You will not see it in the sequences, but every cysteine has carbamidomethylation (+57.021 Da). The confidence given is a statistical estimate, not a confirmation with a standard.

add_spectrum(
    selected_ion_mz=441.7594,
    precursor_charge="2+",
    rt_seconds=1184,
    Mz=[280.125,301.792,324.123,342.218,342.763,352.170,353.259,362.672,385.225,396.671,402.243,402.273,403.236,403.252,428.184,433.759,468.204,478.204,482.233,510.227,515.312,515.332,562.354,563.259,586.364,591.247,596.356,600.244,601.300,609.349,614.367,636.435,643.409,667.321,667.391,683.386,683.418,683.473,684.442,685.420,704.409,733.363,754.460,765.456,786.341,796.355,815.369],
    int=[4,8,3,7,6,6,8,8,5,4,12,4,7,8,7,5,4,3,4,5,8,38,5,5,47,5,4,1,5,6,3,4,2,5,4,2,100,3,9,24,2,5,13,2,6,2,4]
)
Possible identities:
#1 QAPALVQR (confidence 99%)
Modifications: none; Molecular formula: C38H67N13O11; Precursor error: -4.6 ppm; Explained intensity: 52%; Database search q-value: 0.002; Protein: Phosphoglycolate phosphatase (gph, Q9A5Z2); Position in protein: 75-82; Measured neutral mass: 881.504 Da; Residues the ladder does not order: V6-R8
Marked peaks: b3-NH3 280.125 | y6²⁺ 342.218 | y3-NH3 385.225 | y3 402.243 | y4 515.332 | y5 586.364 | y6 683.418 | y7 754.460

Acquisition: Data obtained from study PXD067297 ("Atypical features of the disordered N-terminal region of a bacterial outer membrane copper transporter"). Biological source: Caulobacter vibrioides NA1000. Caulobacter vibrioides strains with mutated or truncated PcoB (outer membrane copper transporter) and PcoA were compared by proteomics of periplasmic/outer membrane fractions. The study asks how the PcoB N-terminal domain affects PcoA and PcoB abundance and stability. Conditions of this sample: strain: NA1000; medium: PYE. Cleavage enzyme: trypsin. The instrument in this experiment was timsTOF Pro.